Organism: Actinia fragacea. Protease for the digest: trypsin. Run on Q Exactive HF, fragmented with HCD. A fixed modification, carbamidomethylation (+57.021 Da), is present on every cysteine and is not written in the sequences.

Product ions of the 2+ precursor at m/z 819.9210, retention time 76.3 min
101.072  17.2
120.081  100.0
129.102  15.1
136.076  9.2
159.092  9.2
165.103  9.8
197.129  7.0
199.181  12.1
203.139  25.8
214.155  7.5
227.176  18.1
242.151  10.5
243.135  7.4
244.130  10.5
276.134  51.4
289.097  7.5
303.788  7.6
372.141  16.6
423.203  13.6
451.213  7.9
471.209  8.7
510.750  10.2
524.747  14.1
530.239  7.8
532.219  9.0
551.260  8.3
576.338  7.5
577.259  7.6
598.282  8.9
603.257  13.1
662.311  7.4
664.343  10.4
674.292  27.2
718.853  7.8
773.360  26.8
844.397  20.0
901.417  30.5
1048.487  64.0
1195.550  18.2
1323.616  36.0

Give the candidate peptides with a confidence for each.
1) DKCGAAAVAGFFQILA: 99%

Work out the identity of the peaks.
  101.07 imm. Q
  120.08 imm. F
  199.18 int IL-CO
  203.14 y2
  214.16 int QI-CO
  227.18 int IL
  242.15 int QI
  244.13 b2
  276.13 int FQ
  289.10 int CGA
  423.20 int FFQ
  451.21 b10++
  524.75 b11++
  532.22 b5
  598.28 b12++
  603.26 b6
  662.31 b13++
  674.29 b7
  718.85 b14++
  773.36 b8
  844.40 b9
  901.42 b10
  1048.49 b11
  1195.55 b12
  1323.62 b13

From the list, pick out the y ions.
y2.

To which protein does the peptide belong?
Aminopeptidase W07G4.4 (LOC116302420, A0A6P8IMG4, Actinia tenebrosa), residues 285 to 300.

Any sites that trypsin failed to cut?
Count: 1. Location: after K2.